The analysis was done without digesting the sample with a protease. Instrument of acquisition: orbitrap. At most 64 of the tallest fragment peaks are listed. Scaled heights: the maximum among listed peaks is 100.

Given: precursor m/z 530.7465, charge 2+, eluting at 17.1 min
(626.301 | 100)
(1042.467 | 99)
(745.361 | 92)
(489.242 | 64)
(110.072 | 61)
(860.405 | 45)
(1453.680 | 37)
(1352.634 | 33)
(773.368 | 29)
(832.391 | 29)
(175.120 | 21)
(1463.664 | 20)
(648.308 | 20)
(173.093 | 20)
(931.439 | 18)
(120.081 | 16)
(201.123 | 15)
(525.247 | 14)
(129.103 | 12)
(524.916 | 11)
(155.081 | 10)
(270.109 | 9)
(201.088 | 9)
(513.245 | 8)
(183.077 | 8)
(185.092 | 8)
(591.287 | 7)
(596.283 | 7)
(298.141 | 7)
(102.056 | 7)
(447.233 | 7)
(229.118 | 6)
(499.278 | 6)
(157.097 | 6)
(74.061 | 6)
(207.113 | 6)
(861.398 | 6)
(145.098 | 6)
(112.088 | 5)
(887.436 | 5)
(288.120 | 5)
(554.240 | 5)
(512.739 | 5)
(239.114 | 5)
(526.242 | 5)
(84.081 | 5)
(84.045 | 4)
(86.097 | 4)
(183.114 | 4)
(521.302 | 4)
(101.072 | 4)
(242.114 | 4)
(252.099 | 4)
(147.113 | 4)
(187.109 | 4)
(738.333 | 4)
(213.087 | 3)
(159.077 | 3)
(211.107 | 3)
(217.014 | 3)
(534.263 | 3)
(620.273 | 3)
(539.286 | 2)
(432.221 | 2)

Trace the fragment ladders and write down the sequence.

Converting the precursor at m/z 530.7465 (2+) to neutral mass gives 1059.478 Da.

The y-ion series, read from the C-terminus, with a start of 19.018 (water plus a proton):
y1 175.120: +156.102 = R
y3 432.221: +257.101 = a mass that would fit A + W, or E + Q
y4 489.242: +57.021 = G
y5 626.301: +137.059 = H
y6 773.368: +147.067 = F
y7 860.405: +87.037 = S
y8 931.439: +71.034 = A
Between the last y ion and the whole peptide (MH+): 129.05 = E

b series, reading in from the N-terminus, initial value a proton (1.007):
b2 201.088: +200.081 = a mass that would fit A + E, or C + P
b3 288.120: +87.032 = S

The steps fix EASFHG[257.101 Da]R, where a mass stands for residues that they leave open.

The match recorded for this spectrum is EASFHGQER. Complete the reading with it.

QE weighs 257.101, for the gap of 257.101.
The whole peptide comes to 1059.473 Da, against 1059.478 measured.

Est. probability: 99%
Annotated peaks:
- 175.12: y1+
- 432.22: y3+
- 489.24: y4+
- 626.30: y5+
- 773.37: y6+
- 860.41: y7+
- 931.44: y8+
- 201.09: b2+
- 288.12: b3+
- 183.08: b2-H2O+
- 270.11: b3-H2O+
- 554.24: b5-H2O+
- 102.06: a1+
- 173.09: a2+
- 159.08: int AS
- 84.05: immonium E-H2O
- 101.07: immonium Q
- 110.07: immonium H
- 112.09: immonium R-NH3
- 120.08: immonium F